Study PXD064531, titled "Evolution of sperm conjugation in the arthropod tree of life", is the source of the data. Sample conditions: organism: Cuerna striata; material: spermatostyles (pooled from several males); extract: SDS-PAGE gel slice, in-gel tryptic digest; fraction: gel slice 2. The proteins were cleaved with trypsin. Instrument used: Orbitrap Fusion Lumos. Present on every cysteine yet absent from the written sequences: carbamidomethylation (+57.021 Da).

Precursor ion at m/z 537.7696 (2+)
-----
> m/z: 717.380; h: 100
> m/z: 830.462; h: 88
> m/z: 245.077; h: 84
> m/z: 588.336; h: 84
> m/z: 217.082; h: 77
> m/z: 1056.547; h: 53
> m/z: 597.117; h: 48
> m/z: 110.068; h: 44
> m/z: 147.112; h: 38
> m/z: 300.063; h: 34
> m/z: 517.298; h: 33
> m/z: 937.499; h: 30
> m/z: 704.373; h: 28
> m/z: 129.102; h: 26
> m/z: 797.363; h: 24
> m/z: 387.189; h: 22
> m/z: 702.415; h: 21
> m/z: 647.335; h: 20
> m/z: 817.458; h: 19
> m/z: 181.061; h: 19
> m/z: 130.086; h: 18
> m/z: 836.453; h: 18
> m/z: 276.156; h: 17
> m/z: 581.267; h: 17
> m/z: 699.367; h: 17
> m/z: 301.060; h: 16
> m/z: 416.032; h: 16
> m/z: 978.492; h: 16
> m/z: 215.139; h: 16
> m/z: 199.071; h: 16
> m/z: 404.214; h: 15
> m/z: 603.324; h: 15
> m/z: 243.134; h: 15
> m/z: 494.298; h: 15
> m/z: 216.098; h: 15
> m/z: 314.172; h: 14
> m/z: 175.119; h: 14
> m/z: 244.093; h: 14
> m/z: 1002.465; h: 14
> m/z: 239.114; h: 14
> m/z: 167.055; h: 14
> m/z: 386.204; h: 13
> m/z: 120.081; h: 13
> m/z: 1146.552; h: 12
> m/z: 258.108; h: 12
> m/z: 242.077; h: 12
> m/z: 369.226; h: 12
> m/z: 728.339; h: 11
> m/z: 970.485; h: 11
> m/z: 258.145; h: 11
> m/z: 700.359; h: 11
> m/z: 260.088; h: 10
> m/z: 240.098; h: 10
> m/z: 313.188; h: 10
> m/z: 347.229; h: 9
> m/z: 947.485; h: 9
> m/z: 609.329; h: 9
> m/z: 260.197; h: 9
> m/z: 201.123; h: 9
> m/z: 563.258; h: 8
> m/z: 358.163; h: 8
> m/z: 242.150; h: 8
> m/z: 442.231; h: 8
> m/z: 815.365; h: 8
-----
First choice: DELEALQEK [almost certain]
Modified residues: none
Monoisotopic mass: 1073.5241 Da
Mass error: +0.5 ppm
Share of listed intensity explained: 52%
Bond coverage: 7 of 8
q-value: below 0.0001
Source protein: ODAD1 central coiled coil region domain-containing protein (g.31973, A0A1B6H0E5)
Precursor neutral mass: 1073.525 Da
Order not shown by the fragments: D1-E2
Fragment matches:
y1-18	129.102
y1-17	130.086
y1	147.112
EL-28 internal	215.139
a2	217.082
QE-18 internal	240.098
LQ internal	242.150
EL internal	243.134
b2	245.077
QE internal	258.108
y2-18	258.145
y2	276.156
ALQ internal	313.188
LEA internal	314.172
b3	358.163
y3-18	386.204
y3-17	387.189
y3	404.214
EALQ internal	442.231
y4	517.298
y5	588.336
y6-18	699.367
y6-17	700.359
y6	717.380
y7	830.462
Likely interfering peptide: HTNIDFSLK/2 at m/z 537.78, with b2 239.114, y2 260.197, y3 347.229, y4 494.298, b5 581.267, b6 728.339, b7 815.365, y7 836.453, y8 937.499